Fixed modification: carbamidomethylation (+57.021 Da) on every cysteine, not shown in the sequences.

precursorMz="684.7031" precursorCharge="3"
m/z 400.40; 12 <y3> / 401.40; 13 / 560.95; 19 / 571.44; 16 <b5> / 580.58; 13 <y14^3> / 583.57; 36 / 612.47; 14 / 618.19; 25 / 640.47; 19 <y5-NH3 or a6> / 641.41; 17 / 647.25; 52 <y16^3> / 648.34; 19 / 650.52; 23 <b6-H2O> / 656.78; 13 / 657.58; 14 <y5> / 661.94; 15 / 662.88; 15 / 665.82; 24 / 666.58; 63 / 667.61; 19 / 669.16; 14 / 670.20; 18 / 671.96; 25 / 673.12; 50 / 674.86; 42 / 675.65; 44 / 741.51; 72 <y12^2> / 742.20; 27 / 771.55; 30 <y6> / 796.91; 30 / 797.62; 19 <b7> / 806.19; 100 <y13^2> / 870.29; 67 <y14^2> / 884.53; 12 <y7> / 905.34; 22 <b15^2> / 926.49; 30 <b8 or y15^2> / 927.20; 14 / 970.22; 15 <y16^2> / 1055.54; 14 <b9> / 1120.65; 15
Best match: ISLKEPEEEIINQERPK 99%
Modified residues: none | Formula: C89H150N24O31 | Precursor mass error: -1.2 ppm | Explained intensity: 48% | Bond coverage: 11 of 16 | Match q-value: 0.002 | From protein: Uncharacterized protein YNL050C (YNL050C, P53952)

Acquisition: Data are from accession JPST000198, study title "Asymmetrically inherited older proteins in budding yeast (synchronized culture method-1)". The sample comes from Saccharomyces cerevisiae. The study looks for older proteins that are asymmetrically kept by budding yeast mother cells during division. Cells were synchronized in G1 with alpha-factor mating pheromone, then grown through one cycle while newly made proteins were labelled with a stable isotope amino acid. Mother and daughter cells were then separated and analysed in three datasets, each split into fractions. Conditions of this sample: material: mother cells; treatment: alpha-factor synchronization; time: one cell cycle after G1 release; fraction: fraction 6. Proteolysis: trypsin. Instrument = LTQ Orbitrap. Fragment tolerance: 0.5 m/z.